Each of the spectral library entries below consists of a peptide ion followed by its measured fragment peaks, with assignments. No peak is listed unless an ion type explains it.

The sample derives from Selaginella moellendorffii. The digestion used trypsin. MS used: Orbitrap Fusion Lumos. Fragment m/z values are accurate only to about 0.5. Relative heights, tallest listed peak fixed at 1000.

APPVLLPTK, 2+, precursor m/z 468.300
345.3 | 72 [y3]
384.4 | 210 [y7²⁺]
433.0 | 1000 [y8²⁺]
458.6 | 278 [y4]
459.6 | 679 [precursor-H2O²⁺]
591.6 | 82 [b6]
767.7 | 834 [y7]
768.7 | 310 [y7+i]
864.6 | 120 [y8]
Assignment confidence: probable

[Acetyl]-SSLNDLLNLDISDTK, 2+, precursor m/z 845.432
450.3 | 414 [y4]
451.2 | 134 [y4+i]
559.4 | 131 [b5]
563.4 | 174 [y5]
655.6 | 106 [b6-NH3]
672.5 | 449 [b6]
673.5 | 190 [b6+i]
678.5 | 704 [y6]
679.5 | 299 [y6+i]
781.2 | 297 [y14²⁺]
785.6 | 524 [b7]
786.6 | 329 [b7+i]
791.7 | 237 [y7]
792.7 | 136 [y7+i]
836.7 | 211 [precursor-H2O²⁺]
905.7 | 1000 [y8]
906.6 | 537 [y8+i]
1012.8 | 824 [b9]
1013.8 | 548 [b9+i]
1018.7 | 642 [y9]
1019.8 | 418 [y9+i]
1127.7 | 132 [b10]
1131.9 | 113 [y10]
1240.9 | 562 [b11]
1241.9 | 370 [b11+i]
1247.0 | 111 [y11]
1328.0 | 154 [b12]
1361.0 | 119 [y12]
1362.0 | 113 [y12+i]
Assignment confidence: secure